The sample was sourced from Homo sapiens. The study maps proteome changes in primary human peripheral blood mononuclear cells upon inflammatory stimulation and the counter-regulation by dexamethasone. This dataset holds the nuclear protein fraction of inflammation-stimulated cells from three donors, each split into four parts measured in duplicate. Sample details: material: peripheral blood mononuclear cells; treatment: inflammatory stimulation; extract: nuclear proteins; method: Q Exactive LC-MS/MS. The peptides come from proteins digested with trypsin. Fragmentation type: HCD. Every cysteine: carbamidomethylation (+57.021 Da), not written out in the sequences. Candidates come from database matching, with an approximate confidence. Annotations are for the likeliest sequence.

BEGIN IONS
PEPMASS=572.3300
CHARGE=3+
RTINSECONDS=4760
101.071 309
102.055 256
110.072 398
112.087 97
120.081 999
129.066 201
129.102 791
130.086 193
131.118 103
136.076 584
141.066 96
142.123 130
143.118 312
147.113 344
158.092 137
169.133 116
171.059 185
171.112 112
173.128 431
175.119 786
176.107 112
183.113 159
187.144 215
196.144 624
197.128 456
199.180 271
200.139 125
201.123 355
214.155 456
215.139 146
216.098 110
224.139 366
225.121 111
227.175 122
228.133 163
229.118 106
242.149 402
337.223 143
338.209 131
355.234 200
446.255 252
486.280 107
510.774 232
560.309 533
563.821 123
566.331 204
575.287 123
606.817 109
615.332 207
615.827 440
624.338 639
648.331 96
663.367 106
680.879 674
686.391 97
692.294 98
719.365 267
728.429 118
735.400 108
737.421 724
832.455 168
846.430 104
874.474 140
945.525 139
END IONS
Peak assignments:
175.119: y1
446.255: y8++
510.774: y9++
560.309: y10++
624.338: y11++
680.879: y12++
737.421: y13++
242.149: b2
355.234: b3
158.092: y1-NH3
486.280: y4-NH3
686.391: y6-NH3
874.474: y8-NH3
615.332: y11-H2O++
615.827: y11-NH3++
224.139: b2-H2O
225.121: b2-NH3
337.223: b3-H2O
338.209: b3-NH3
101.071: a1
214.155: a2
566.331: parent-H2O+++
143.118: internal VA-CO
171.112: internal VA
173.128: internal TV-CO
183.113: internal TV-H2O
199.180: internal LL-CO
200.139: internal QV-CO
201.123: internal TV
227.175: internal LL
228.133: internal QV
229.118: internal VE
102.055: imm E
112.087: imm R-NH3
Possible identities:
#1 QLLLQVESTTVATRR	0.99
Modified residues: none
Mass error: -3.2 ppm
Matched intensity: 57%
Bonds covered: 7 of 14